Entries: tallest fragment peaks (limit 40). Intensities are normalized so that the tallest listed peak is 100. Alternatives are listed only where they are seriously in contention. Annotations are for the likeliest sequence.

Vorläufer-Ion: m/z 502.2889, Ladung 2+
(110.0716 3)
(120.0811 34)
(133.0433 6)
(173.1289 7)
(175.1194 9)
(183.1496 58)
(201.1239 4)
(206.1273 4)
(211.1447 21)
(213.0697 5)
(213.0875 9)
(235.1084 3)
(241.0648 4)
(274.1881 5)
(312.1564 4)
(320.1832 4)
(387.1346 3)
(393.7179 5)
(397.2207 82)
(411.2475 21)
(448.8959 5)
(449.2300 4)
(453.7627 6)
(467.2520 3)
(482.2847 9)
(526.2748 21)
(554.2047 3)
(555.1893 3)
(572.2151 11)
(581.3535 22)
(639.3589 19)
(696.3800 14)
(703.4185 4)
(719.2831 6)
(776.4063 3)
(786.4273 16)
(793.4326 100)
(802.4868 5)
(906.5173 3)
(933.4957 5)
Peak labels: y1 at 175.1194 | y2 at 274.1881 | y3 at 411.2475 | y4 at 482.2847 | y5 at 581.3535 | y6 at 696.3800 | y7 at 793.4326 | y7++ at 397.2207 | y8 at 906.5173 | y8++ at 453.7627 | b2 at 211.1447 | y7-NH3 at 776.4063 | a2 at 183.1496 | PD internal at 213.0875 | PDV internal at 312.1564 | Imm-H at 110.0716
Candidates:
1) PLPDVAHVR, 99%
Calculated mass: 1002.5611 Da
Precursor error: +2.2 ppm
Matched intensity: 67%
Source protein: Cytochrome c oxidase subunit 4 (LOC100770670, G3GRW1)
Taxon: Cricetulus griseus
Measured neutral mass: 1002.563 Da
Cleavage: one end was not made by the enzyme
Order taken from the database: none

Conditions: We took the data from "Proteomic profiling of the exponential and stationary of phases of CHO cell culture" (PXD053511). Species of origin: Cricetulus griseus. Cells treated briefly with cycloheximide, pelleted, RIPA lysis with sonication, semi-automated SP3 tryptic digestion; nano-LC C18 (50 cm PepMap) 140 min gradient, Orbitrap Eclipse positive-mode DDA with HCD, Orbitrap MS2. Sample conditions: strain: CHO-K1GS (non-antibody producing); material: cell pellet; medium: CD FortiCHO with 4 mM L-glutamine; treatment: cycloheximide before harvest; dose: 100 µg/ml for 5 min; time: 96 h (exponential phase). The digesting enzyme was trypsin. Note that the data were acquired on Orbitrap Eclipse with HCD fragmentation.